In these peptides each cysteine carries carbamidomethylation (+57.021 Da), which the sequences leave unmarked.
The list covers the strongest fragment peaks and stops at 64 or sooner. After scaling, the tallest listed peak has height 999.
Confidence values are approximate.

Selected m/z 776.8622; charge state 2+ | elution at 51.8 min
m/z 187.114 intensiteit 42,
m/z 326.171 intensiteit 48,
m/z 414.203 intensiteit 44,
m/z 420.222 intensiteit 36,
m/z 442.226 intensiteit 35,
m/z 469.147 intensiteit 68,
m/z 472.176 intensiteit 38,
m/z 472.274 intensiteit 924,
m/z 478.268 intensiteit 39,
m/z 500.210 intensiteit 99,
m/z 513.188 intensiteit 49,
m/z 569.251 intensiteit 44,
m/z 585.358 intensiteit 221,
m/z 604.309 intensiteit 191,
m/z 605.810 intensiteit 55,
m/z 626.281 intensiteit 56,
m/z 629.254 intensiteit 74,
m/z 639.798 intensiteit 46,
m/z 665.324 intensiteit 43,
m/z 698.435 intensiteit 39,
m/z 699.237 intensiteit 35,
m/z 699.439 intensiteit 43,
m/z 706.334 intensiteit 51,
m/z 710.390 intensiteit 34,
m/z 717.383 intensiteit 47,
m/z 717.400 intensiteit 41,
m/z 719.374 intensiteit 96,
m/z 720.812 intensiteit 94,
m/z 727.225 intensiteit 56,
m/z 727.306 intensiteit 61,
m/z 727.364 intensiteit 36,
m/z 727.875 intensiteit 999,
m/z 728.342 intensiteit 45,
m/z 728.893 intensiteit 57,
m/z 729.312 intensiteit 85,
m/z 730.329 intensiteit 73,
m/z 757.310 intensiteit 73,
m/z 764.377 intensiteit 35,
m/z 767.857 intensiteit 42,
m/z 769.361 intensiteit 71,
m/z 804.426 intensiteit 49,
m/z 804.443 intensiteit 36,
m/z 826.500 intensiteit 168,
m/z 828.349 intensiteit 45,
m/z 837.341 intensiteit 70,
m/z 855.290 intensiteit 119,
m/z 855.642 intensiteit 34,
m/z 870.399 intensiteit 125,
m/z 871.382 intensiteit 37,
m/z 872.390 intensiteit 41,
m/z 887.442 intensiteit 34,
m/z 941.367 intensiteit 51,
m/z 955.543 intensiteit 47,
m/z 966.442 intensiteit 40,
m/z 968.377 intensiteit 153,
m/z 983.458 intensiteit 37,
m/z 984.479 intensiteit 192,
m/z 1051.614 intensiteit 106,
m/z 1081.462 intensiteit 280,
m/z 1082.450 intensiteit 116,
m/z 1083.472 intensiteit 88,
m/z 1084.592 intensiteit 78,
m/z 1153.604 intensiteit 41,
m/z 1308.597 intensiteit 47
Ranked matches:
1) PFGS(+79.97)EEQLLPVEK (confidence 0.99)
Mods: phosphorylation on S4
Formula: C67H106N15O25P
Precursor mass error: -7.9 ppm
Explained intensity: 62%
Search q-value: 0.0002
Protein match: U5 small nuclear ribonucleoprotein 200 kDa helicase (SNRNP200, O75643)
Taxon: Homo sapiens
Fragment assignments: 326.171 [int(PVE)] | 469.147 [b4] | 472.274 [y4] | 478.268 [y8++] | 500.210 [b5-H3PO4] | 585.358 [y5] | 605.810 [y11-H3PO4++] | 629.254 [b6-H3PO4] | 698.435 [y6] | 699.237 [a6] | 727.225 [b6] | 727.875 [precursor-H3PO4++] | 728.342 [y12++] | 757.310 [b7-H3PO4] | 767.857 [precursor-H2O++] | 826.500 [y7] | 855.290 [b7] | 870.399 [b8-H3PO4] | 955.543 [y8] | 968.377 [b8] | 1081.462 [b9] | 1084.592 [y9] | 1153.604 [y10-H3PO4] | 1308.597 [y11]

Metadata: Material from Homo sapiens was analysed. Digestion of the proteins employed trypsin. The instrument was autoflex.